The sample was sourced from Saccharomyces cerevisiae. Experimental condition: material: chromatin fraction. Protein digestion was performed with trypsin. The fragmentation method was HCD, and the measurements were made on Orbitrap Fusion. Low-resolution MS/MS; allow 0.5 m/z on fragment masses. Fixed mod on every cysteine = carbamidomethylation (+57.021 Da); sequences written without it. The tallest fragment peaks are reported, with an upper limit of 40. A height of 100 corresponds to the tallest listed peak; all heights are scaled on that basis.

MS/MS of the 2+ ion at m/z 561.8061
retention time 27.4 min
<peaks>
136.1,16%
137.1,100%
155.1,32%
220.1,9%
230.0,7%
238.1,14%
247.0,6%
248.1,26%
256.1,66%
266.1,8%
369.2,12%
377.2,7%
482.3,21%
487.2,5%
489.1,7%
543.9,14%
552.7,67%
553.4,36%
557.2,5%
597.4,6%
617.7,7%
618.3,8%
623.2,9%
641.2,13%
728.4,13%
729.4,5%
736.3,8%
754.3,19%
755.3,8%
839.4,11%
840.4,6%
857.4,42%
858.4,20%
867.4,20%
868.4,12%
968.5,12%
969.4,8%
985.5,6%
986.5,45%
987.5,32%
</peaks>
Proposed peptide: K[Label:13C(6)15N(2)]EEMDLITK[Label:13C(6)15N(2)] (almost certain, 99%)
Modified residues: a heavy SILAC label on K1 and a heavy SILAC label on K9
Theoretical neutral mass: 1121.5973 Da
Error: +0.3 ppm
Protein match: Obg-like ATPase 1 (OLA1, P38219)
Position in protein: 184-192
Fragment assignments:
<peaks>
136.1,16% "?"
137.1,100% "y1-H2O+"
155.1,32% "y1+"
220.1,9% "?"
230.0,7% "?"
238.1,14% "a2+ or y2-H2O+"
247.0,6% "?"
248.1,26% "b2-H2O+"
256.1,66% "y2+"
266.1,8% "b2+"
369.2,12% "y3+"
377.2,7% "b3-H2O+"
482.3,21% "y4+"
487.2,5% "?"
489.1,7% "?"
543.9,14% "?"
552.7,67% "p-H2O++"
553.4,36% "?"
557.2,5% "?"
597.4,6% "y5+"
617.7,7% "?"
618.3,8% "?"
623.2,9% "b5-H2O+"
641.2,13% "b5+"
728.4,13% "y6+"
729.4,5% "y6+ M+1"
736.3,8% "b6-H2O+"
754.3,19% "b6+"
755.3,8% "b6+ M+1"
839.4,11% "y7-H2O+ or a7+"
840.4,6% "?"
857.4,42% "y7+"
858.4,20% "y7+ M+1"
867.4,20% "b7+"
868.4,12% "b7+ M+1"
968.5,12% "b8+"
969.4,8% "?"
985.5,6% "?"
986.5,45% "y8+"
987.5,32% "y8+ M+1"
</peaks>